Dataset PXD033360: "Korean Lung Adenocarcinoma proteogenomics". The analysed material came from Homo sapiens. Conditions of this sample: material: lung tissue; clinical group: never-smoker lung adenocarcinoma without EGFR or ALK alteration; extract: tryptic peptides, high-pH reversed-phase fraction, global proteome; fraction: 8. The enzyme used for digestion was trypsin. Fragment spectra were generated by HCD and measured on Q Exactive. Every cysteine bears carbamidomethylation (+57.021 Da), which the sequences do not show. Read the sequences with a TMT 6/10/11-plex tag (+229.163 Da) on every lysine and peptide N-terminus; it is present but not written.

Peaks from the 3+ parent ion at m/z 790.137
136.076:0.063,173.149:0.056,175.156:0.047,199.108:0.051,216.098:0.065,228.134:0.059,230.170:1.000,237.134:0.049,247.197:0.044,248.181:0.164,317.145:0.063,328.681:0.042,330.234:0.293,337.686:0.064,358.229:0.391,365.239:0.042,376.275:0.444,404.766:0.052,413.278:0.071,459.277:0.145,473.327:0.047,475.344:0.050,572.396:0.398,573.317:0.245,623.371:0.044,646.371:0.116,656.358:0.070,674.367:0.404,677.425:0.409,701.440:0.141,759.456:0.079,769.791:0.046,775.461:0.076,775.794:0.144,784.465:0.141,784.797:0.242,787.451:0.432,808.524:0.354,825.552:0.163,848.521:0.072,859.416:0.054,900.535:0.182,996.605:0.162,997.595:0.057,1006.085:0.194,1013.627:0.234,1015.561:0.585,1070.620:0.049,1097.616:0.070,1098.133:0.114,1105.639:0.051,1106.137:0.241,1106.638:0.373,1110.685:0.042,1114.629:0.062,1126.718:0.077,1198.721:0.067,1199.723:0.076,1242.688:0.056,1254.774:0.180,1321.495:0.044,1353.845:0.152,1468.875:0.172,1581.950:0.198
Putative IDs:
* QTNTIIDVQISTPRPVK - 0.99
Calculated monoisotopic mass: 2367.3891 Da; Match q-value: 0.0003; Residues the ladder does not order: S11-T12, P13-R14
Fragment matches:
199.11: int(TP)
216.10: int(TN)
228.13: int(VQ)
230.17: tag ion
317.15: int(TNT)
330.23: a1
358.23: b1
376.28: y1
404.77: y5-NH3++
413.28: y5++
459.28: b2
475.34: y2
572.40: y3
573.32: b3
646.37: a4
656.36: b4-H2O
674.37: b4
677.43: y10++
759.46: a5
784.47: precursor-NH3+++
784.80: precursor-NH3+++ isotope
787.45: b5
808.52: y5-NH3
825.55: y5
900.54: b6
996.61: y7-NH3
1006.09: y16++
1013.63: y7
1015.56: b7
1114.63: b8
1126.72: y8
1242.69: b9
1254.77: y9
1353.85: y10
1468.88: y11
1581.95: y12